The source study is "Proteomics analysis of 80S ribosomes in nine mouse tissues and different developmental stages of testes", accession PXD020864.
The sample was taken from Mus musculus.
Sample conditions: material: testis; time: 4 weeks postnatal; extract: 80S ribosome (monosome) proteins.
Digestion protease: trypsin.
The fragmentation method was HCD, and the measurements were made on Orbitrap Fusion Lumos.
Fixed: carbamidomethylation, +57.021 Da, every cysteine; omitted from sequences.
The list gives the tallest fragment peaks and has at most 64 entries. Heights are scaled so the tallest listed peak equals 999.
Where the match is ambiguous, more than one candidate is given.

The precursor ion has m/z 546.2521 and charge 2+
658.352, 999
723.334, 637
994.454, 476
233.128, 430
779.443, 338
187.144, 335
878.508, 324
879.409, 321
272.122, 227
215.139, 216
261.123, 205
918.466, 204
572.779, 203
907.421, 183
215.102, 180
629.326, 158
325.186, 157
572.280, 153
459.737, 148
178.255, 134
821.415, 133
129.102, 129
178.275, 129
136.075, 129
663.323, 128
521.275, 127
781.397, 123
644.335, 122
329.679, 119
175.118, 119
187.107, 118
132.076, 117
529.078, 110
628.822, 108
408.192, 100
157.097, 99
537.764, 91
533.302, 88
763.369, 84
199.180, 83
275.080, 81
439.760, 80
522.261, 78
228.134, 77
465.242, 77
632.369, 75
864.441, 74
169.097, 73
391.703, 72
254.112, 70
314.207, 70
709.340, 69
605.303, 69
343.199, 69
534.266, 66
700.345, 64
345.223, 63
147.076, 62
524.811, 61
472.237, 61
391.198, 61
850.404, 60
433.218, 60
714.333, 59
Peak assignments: 994.454 [y11]; 907.421 [y10]; 175.118 [y1]; 157.097 [a2]; 763.369 [y8]; 605.303 [y6]; 534.266 [y5]; 850.404 [y9]; 433.218 [y4]
Top candidate: PSGSSAATGSNR (probable, 90%)
Modifications: none
Precursor mass error: -9.8 ppm
Intensity explained: 12%
Bonds covered: 8 of 11
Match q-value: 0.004
Peptide ends: one end was not made by the enzyme
Order not shown by the fragments: S5-A6, G9-N11